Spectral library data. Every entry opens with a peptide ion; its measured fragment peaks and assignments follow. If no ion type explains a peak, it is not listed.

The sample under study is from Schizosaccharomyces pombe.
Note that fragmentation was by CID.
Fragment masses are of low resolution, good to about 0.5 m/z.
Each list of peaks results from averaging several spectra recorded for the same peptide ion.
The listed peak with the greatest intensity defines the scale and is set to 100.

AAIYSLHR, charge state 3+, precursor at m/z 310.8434
(115.10 4) <a2>;
(143.10 9) <b2>;
(338.30 12) <y5²⁺>;
(394.80 100) <y6²⁺>;
(430.20 11) <y7²⁺>;
(512.40 4) <y4>
Estimated probability: 99%

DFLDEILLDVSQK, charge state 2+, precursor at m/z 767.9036
(263.10 8) <b2>;
(344.10 6) <y3-H2O>;
(345.30 11) <y6²⁺ or y3-NH3>;
(362.30 61) <y3>;
(461.30 15) <y4>;
(558.30 9) <y5-H2O>;
(576.30 85) <y5>;
(620.40 10) <b5>;
(637.00 15) <y11²⁺>;
(671.50 14) <y6-H2O>;
(689.50 77) <y6>;
(733.40 27) <b6>;
(734.60 8) <b6 M+1>;
(802.50 35) <y7>;
(846.50 40) <b7>;
(915.40 39) <y8>;
(959.50 69) <b8>;
(1044.70 8) <y9>;
(1074.30 44) <b9>;
(1075.50 13) <b9 M+1>;
(1159.60 30) <y10>;
(1173.40 100) <b10>;
(1174.50 6) <b10 M+1>;
(1260.50 10) <b11>;
(1388.50 16) <b12>
Estimated probability: 99%

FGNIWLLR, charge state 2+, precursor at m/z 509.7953
(288.30 12) <y2>;
(301.20 3) <b3-H2O>;
(319.20 14) <b3>;
(401.30 27) <y3>;
(402.20 6) <y3 M+1>;
(404.20 23) <a4>;
(432.20 20) <b4>;
(433.20 5) <b4 M+1>;
(587.40 100) <y4>;
(588.40 20) <y4 M+1>;
(618.30 10) <b5>;
(700.60 22) <y5>;
(714.40 3) <b6-NH3>;
(731.40 3) <b6>;
(814.40 16) <y6>;
(815.50 5) <y6 M+1>;
(827.40 6) <b7-NH3>;
(871.50 5) <y7>;
(872.50 1) <y7 M+1>
Estimated probability: 99%

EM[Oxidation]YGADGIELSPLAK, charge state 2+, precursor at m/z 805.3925
(259.10 5) <b2-H2O>;
(277.20 3) <b2>;
(422.10 12) <b3-H2O>;
(428.30 49) <y4>;
(429.40 5) <y4 M+1>;
(479.20 34) <b4-H2O>;
(515.40 57) <y5>;
(516.40 5) <y5 M+1>;
(550.20 25) <b5-H2O>;
(568.30 4) <b5>;
(628.40 28) <y6>;
(629.50 5) <y6 M+1>;
(658.50 8) <y13-H2O²⁺>;
(665.20 11) <b6-H2O>;
(667.40 19) <y13²⁺>;
(683.30 10) <b6>;
(722.20 19) <b7-H2O>;
(739.50 9) <y7-H2O>;
(757.50 100) <y7>;
(758.50 13) <y7 M+1>;
(796.40 8) <prec-H2O²⁺>;
(835.30 38) <b8-H2O>;
(836.40 6) <b8-H2O M+1>;
(853.40 9) <b8>;
(870.60 13) <y8>;
(871.60 4) <y8 M+1>;
(927.60 51) <y9>;
(928.70 11) <y9 M+1>;
(982.50 6) <b9>;
(1024.60 6) <y10-H2O>;
(1042.50 58) <y10>;
(1043.60 11) <y10 M+1>;
(1095.50 13) <b10>;
(1113.60 11) <y11>;
(1164.40 22) <b11-H2O>;
(1165.50 5) <b11-H2O M+1>;
(1170.60 19) <y12>;
(1171.60 6) <y12 M+1>;
(1182.50 14) <b11>;
(1183.60 5) <b11 M+1>;
(1333.70 24) <y13>;
(1334.60 10) <y13 M+1>;
(1445.60 4) <b14-H2O>;
(1463.60 5) <b14>
Estimated probability: 99%